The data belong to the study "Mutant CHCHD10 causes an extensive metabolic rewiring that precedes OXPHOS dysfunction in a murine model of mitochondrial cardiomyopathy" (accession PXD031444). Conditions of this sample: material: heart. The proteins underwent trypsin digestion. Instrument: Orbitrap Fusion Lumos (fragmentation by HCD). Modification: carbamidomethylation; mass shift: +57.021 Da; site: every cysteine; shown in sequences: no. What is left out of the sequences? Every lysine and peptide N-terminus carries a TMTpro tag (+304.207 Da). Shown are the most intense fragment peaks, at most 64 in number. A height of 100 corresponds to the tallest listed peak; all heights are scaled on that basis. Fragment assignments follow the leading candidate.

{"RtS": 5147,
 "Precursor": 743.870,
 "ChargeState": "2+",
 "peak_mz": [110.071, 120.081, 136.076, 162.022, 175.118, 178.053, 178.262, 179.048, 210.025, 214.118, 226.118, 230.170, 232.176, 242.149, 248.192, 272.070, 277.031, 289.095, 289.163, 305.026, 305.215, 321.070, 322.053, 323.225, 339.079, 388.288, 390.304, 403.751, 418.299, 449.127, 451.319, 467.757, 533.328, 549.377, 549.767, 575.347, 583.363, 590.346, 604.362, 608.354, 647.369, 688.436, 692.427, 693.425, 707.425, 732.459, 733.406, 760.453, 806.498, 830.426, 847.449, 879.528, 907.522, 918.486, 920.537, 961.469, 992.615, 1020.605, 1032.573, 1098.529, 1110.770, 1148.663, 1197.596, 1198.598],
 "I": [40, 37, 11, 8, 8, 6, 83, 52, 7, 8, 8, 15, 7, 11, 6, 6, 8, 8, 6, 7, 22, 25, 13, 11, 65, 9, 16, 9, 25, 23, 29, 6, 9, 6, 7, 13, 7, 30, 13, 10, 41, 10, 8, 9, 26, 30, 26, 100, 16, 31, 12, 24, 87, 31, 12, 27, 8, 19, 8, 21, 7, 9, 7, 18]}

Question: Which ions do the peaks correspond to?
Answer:
- 179.05: y1
- 339.08: y2
- 418.30: b1
- 590.35: b3
- 647.37: b4
- 760.45: b5
- 907.52: b6
- 1020.61: b7
- 1148.66: b8
- 321.07: y2-H2O
- 449.13: y3-H2O
- 390.30: a1
- 732.46: a5
- 879.53: a6
- 992.62: a7
- 120.08: imm. F
- 305.22: intact tag

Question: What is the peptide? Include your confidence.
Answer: LGDGLFLQCC (prob. 99%)

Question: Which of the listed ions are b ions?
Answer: b1, b3, b4, b5, b6, b7 and b8.